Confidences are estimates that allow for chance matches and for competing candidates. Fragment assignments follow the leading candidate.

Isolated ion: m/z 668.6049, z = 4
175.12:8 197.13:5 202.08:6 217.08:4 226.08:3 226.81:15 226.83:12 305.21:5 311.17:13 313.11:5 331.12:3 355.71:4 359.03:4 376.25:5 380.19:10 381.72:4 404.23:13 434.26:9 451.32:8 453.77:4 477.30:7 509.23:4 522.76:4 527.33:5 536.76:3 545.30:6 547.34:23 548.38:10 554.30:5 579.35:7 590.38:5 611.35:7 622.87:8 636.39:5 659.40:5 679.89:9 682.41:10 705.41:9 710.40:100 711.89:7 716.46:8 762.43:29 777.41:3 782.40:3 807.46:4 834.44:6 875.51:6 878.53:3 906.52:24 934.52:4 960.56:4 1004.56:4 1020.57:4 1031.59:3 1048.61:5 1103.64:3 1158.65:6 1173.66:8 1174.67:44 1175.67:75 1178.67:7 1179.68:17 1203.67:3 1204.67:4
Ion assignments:
  175.12 y1 +R
  611.35 y8(2+)
  711.89 y10(2+) +NS
  777.41 y11(2+) +M
  834.44 y12(2+) +N
  376.25 b1 +[TMTpro]-A
  477.30 b2 +T
  590.38 b3 +I
  705.41 b4 +D
  762.43 b5 +G
  875.51 b6 +L
  1004.56 b7 +E
  554.30 y7-NH3(2+)
  1203.67 y8-H2O
  1204.67 y8-NH3
  579.35 y8-CH4SO(2+)
  679.89 y10-CH4SO(2+)
  305.21 tag ion
ID: [TMTpro]-ATIDGLENMNSPEM[Oxidation]VAAK[TMTpro]R
Match confidence: firm
Mods: a TMTpro tag on the N-terminus, oxidation on M14 and a TMTpro tag on K18
Chemical formula: C100[13C]14H193N27[15N]4O37S2
Calculated monoisotopic mass: 2670.3966 Da
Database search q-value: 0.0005
Neutral mass: 2670.390 Da
Residues the ladder does not order: N10-S11, P12-K18

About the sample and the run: The digest was prepared with trypsin. Measured on Orbitrap Fusion Lumos.